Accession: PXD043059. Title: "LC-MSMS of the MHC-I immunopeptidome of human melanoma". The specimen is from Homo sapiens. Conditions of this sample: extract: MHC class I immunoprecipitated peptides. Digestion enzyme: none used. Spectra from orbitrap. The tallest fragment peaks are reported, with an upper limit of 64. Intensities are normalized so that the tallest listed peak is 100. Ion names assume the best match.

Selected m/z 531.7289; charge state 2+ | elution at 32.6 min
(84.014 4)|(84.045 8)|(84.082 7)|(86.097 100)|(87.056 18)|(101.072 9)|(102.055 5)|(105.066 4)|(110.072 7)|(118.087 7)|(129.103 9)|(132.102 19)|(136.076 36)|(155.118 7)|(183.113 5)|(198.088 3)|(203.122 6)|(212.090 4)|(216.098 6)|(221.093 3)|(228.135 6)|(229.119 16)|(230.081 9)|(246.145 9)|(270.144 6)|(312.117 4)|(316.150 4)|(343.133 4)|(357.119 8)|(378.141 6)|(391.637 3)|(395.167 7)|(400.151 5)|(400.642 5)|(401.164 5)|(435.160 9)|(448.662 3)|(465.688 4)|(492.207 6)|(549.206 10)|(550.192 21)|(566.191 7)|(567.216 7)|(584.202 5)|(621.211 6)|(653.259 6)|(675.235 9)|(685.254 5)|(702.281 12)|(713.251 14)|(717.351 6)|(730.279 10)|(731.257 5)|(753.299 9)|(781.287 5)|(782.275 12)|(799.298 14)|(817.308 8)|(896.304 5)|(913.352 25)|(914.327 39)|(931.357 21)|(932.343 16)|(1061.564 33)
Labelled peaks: imm E-H2O = 84.045, imm L/I = 86.097, imm N = 87.056, a1+ = 101.072, imm E = 102.055, imm H = 110.072, y1+ = 132.102, imm Y = 136.076, y2-H2O+ = 228.135, y2-NH3+ = 229.119, y2+ = 246.145, y3-NH3+ = 316.150, b3-NH3+ = 378.141, b3+ = 395.167, b7-H2O++ = 400.151, b7-NH3++ = 400.642, b4-NH3+ = 435.160, b5-H2O+ = 549.206, b5-NH3+ = 550.192, b5+ = 567.216, a6+ = 702.281, b6-NH3+ = 713.251, b6+ = 730.279, b7-H2O+ = 799.298, b7+ = 817.308, b8-H2O+ = 913.352, b8-NH3+ = 914.327, b8+ = 931.357
Ranked matches:
1) QEHGDYSNI, almost certain, 99%
Calculated mass: 1061.4414 Da
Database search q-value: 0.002
Protein: Spermatogenesis-associated protein 13 (SPATA13, Q96N96)
Order taken from the database: Q1-H3, G4-D5